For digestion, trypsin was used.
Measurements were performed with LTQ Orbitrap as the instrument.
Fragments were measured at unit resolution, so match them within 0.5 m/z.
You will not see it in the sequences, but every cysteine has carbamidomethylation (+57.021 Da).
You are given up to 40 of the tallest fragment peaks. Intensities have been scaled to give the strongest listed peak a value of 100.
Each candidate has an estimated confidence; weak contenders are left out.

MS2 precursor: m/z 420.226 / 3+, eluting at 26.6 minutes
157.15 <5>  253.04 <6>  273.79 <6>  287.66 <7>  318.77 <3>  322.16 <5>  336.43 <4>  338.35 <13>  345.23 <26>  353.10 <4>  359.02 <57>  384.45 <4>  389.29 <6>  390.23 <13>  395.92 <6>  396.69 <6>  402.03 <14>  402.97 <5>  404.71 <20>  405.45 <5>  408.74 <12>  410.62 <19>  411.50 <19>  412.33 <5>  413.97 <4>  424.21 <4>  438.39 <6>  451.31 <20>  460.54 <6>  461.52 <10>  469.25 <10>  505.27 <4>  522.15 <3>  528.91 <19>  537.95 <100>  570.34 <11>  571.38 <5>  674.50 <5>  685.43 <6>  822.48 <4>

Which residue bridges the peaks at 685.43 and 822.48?
The distance between the peaks is 137.05, which fits the residue mass of histidine (H), 137.06.

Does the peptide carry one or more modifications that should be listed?
Affirmative: a heavy SILAC label on R10.

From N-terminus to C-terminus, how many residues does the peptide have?
Residue count: 10.

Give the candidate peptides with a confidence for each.
* AIHDHDLIYR[+6.0201] - very strong

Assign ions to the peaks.
157.15 (a_2) | 287.66 (b_5^2) | 322.16 (b_3) | 345.23 (b_6^2) | 359.02 (y_8^3) | 402.03 (b_7^2) | 469.25 (y_7^2) | 528.91 (y_8-H2O^2) | 537.95 (y_8^2) | 570.34 (y_4) | 571.38 (y_4 isotope) | 685.43 (y_5) | 822.48 (y_6)

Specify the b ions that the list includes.
b3, b5, b6 and b7.

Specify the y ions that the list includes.
y4, y5, y6, y7 and y8.

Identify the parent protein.
Casein kinase I homolog 3 (YCK3, P39962), residues 140 to 149.